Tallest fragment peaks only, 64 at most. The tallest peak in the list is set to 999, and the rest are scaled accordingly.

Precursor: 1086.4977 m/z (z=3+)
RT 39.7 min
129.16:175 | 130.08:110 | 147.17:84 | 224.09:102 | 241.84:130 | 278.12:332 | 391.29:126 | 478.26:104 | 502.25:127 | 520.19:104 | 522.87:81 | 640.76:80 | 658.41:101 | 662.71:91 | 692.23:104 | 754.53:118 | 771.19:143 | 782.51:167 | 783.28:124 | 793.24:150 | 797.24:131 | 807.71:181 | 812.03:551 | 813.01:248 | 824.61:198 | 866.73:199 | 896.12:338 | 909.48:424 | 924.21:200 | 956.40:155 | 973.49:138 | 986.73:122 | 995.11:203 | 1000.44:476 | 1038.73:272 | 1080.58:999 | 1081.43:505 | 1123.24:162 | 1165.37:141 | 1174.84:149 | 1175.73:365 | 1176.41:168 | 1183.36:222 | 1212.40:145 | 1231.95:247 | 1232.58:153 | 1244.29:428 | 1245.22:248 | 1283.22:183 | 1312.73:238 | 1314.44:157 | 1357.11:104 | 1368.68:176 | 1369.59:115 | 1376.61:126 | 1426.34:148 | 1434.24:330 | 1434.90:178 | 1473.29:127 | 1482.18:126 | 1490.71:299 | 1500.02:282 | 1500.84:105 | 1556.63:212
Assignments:
m/z 147.17: y1
m/z 278.12: y2
m/z 391.29: y3
m/z 1212.40: y10
m/z 896.12: y16²⁺
m/z 1175.73: y22²⁺
m/z 1244.29: y23²⁺
m/z 1312.73: y24²⁺
m/z 1500.02: y27²⁺
m/z 1000.44: y27³⁺
m/z 771.19: b7
m/z 1231.95: b24²⁺
m/z 1434.24: b27²⁺
m/z 1556.63: b29²⁺
m/z 129.16: y1-H2O
m/z 502.25: b5-H2O or y4-H2O
m/z 520.19: y4 or b5
m/z 1490.71: b28²⁺ or y27-H2O²⁺
m/z 1080.58: prec-H2O³⁺
Proposed peptide: ASTPYNHHGSRDSGPPPSTVSEAEFEEIMK
ID confidence: 99%
Modifications: none; Formula: C139H209N39O50S; Calculated mass: 3256.4731 Da; Cleavages seen: 10 of 29; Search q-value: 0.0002; Taxon: Mus musculus; Measured neutral mass: 3256.471 Da; Order not fixed by the main ion series: A1-T3, P4-N6, G9-G14, P15-V20, S21-E24, F25-E27

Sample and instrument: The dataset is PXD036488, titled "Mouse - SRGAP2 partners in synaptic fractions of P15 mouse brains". Derived from Mus musculus. Experimental condition: strain: Swiss; material: brain synaptic membrane fraction; time: postnatal day 15; extract: co-immunoprecipitation, on-bead tryptic digest. Digestion was done with trypsin. Instrument = Orbitrap Fusion; fragmentation = HCD. Fragment masses are of low resolution, good to about 0.5 m/z.